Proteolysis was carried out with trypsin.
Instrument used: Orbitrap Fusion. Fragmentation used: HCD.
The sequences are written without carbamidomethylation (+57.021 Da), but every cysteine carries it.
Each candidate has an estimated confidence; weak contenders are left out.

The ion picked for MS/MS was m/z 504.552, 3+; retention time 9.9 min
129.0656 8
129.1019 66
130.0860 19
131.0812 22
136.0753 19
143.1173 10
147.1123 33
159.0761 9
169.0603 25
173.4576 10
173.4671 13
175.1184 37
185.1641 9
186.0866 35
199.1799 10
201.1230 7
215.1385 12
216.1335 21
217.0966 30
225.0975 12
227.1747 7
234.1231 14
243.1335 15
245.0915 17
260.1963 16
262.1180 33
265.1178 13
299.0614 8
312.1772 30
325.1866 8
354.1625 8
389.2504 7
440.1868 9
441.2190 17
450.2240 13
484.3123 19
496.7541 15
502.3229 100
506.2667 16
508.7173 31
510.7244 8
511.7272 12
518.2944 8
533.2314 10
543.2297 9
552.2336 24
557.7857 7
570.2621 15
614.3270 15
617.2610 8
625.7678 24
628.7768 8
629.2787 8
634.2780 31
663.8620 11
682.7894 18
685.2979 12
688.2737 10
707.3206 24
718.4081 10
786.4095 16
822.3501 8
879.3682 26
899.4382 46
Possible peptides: {"FNFSHGDHEEHR": 0.99}
PTMs: none
Calculated monoisotopic mass: 1510.6338 Da
Order not fixed by the main ion series: none
Fragment matches:
129.0656 8 n/a
129.1019 66 n/a
130.0860 19 n/a
131.0812 22 n/a
136.0753 19 n/a
143.1173 10 n/a
147.1123 33 n/a
159.0761 9 n/a
169.0603 25 n/a
173.4576 10 n/a
173.4671 13 n/a
175.1184 37 y1
185.1641 9 n/a
186.0866 35 n/a
199.1799 10 n/a
201.1230 7 n/a
215.1385 12 n/a
216.1335 21 n/a
217.0966 30 n/a
225.0975 12 n/a
227.1747 7 n/a
234.1231 14 a2
243.1335 15 n/a
245.0915 17 b2-NH3
260.1963 16 n/a
262.1180 33 b2
265.1178 13 n/a
299.0614 8 n/a
312.1772 30 y2
325.1866 8 n/a
354.1625 8 y5++
389.2504 7 n/a
440.1868 9 y7++
441.2190 17 y3
450.2240 13 n/a
484.3123 19 n/a
496.7541 15 n/a
502.3229 100 n/a
506.2667 16 n/a
508.7173 31 y8++
510.7244 8 n/a
511.7272 12 n/a
518.2944 8 n/a
533.2314 10 n/a
543.2297 9 y9-H2O++
552.2336 24 y9++
557.7857 7 n/a
570.2621 15 y4
614.3270 15 n/a
617.2610 8 n/a
625.7678 24 y10++
628.7768 8 n/a
629.2787 8 n/a
634.2780 31 n/a
663.8620 11 n/a
682.7894 18 y11++
685.2979 12 n/a
688.2737 10 n/a
707.3206 24 y5
718.4081 10 n/a
786.4095 16 n/a
822.3501 8 y6
879.3682 26 y7
899.4382 46 n/a